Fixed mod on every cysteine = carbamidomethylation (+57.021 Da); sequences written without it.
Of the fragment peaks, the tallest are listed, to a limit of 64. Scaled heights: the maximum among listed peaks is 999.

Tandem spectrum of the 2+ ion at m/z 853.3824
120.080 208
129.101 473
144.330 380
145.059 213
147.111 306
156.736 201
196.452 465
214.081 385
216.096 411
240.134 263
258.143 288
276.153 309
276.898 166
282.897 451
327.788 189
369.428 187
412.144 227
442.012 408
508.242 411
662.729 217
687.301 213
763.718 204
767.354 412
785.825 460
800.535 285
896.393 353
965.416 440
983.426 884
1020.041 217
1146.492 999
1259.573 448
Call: GSSSQLYSESATTMEK (0.99)
Calculated monoisotopic mass: 1704.7512 Da | Mass error: -0.6 ppm | Explained intensity: 57% | Bonds covered: 9 of 15 | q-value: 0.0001 | Precursor neutral mass: 1704.750 Da | Stretches of unproven order: G1-S2, S3-Q5, S10-T12, T13-M14
Assignments:
1146.492: y10
983.426: y9
129.101: y1-H2O
1259.573: y11
965.416: y9-H2O
767.354: y7
216.096: internal SQ
508.242: y4
214.081: b3-H2O
896.393: y8
276.153: y2
147.111: y1
258.143: y2-H2O
145.059: b2

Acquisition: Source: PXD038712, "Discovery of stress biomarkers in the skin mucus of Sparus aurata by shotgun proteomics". The sample material stems from Sparus aurata. Recorded for this sample: material: skin mucus; treatment: repeated net-handling. Proteins were subjected to digestion with trypsin. The measurements were made on Q Exactive.